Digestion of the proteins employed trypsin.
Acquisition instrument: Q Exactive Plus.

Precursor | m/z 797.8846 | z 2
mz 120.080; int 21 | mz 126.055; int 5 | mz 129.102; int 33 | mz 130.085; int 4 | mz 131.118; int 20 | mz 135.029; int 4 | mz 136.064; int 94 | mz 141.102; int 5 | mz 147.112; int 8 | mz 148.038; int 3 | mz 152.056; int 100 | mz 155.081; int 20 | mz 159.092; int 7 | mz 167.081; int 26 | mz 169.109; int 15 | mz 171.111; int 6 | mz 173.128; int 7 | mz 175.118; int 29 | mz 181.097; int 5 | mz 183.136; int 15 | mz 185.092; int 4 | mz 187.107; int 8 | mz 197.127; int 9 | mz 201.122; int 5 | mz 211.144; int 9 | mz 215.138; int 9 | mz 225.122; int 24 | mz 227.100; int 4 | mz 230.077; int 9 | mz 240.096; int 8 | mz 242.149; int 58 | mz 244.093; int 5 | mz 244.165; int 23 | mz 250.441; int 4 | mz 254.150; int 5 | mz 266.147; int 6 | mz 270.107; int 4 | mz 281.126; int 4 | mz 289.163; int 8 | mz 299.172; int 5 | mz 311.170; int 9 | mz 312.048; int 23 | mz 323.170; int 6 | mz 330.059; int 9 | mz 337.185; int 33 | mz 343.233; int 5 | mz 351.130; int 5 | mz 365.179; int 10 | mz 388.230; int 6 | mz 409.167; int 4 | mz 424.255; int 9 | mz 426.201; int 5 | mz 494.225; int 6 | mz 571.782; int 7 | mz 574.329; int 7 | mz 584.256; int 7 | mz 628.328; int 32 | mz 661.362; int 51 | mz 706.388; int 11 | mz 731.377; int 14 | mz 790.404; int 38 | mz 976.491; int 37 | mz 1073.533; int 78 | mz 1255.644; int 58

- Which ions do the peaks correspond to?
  {"y1 +R": 175.118, "y2 +N": 289.163, "y3 +V": 388.230, "y5 +SV": 574.329, "y6 +S": 661.362, "y7 +E": 790.404, "y8 +W": 976.491, "y9 +P": 1073.533, "b2 +LQ": 242.149, "y10-H3PO4^2": 571.782, "y11-H3PO4": 1255.644, "y11-H3PO4^2": 628.328, "b2-NH3": 225.122, "b4-H3PO4": 424.255, "SV internal": 187.107, "imm. W": 159.092}

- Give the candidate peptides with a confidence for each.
  LQLS[Phospho]PWESSVVNR, probability 99%

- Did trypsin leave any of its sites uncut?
  No, none.

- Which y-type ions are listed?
  y1, y2, y3, y5, y6, y7, y8 and y9.

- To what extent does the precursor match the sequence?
  Theoretical m/z 797.8849; mass error -0.4 ppm.

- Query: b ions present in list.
  b2.